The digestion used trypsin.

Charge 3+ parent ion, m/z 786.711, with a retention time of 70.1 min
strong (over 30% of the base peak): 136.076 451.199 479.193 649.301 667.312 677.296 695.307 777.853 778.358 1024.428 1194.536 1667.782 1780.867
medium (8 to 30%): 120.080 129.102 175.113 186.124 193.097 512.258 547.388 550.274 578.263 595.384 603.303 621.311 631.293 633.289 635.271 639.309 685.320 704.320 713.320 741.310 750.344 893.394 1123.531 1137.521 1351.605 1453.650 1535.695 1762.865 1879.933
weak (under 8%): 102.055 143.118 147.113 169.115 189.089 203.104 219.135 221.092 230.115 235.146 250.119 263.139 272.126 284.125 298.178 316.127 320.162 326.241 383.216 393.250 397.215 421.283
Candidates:
1) [Gln->pyro-Glu]-QFGYVILTTSAGIMDHEEAHR | 0.99
Modifications: cyclisation to pyroglutamate on the N-terminus | Share of listed intensity explained: 56% | Cleavages seen: 14 of 20 | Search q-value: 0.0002 | Precursor neutral mass: 2357.111 Da | Residues whose order the peaks leave open: Q1-G3, T9-S10, H16-E17, A19-R21
Marked peaks:
* 102.055 = E immonium
* 120.080 = F immonium
* 136.076 = Y immonium
* 189.089 = internal-TS
* 193.097 = internal-GY-CO
* 203.104 = internal-TT
* 221.092 = internal-GY
* 235.146 = internal-YV-CO
* 263.139 = internal-YV
* 316.127 = b3
* 320.162 = internal-GYV
* 383.216 = y3
* 451.199 = a4
* 479.193 = b4
* 512.258 = y4
* 578.263 = b5
* 633.289 = y11^2
* 777.853 = y14^2
* 778.358 = y6
* 893.394 = y7
* 1024.428 = y8
* 1137.521 = y9
* 1194.536 = y10
* 1453.650 = y13
* 1667.782 = y15
* 1762.865 = y16-H2O
* 1780.867 = y16
* 1879.933 = y17